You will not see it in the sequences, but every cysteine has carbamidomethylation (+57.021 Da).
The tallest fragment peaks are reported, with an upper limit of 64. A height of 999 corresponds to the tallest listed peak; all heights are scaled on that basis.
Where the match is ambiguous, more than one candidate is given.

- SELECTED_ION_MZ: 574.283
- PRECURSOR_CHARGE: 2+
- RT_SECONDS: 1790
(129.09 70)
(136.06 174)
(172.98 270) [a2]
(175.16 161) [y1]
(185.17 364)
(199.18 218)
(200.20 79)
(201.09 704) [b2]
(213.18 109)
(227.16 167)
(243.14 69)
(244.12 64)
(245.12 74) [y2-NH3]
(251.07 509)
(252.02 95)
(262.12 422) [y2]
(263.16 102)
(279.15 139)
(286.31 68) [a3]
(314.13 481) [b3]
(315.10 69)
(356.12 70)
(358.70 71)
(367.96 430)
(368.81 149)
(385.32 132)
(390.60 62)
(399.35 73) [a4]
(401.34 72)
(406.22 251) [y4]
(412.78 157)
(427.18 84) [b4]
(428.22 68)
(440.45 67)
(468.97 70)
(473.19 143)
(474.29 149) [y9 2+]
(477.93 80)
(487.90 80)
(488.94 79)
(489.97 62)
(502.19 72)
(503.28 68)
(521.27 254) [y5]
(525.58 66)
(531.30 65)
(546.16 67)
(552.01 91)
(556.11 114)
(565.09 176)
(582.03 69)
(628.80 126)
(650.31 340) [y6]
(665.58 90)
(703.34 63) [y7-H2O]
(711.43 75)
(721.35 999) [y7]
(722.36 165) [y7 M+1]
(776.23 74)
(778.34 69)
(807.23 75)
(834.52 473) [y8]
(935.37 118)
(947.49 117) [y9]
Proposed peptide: AELLAEDGSSR, 0.99
Modified residues: none | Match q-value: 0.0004 | Stretches of unproven order: A1-E2, G8-S9

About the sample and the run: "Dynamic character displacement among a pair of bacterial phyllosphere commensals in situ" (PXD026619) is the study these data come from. The study covers Rhizobium sp. Leaf68 and Sphingomonas sp. Leaf257. The protein sample was treated with trypsin for digestion. The instrument was Orbitrap Fusion, and the fragmentation method was HCD. The fragment scans are low resolution (about ±0.5 m/z).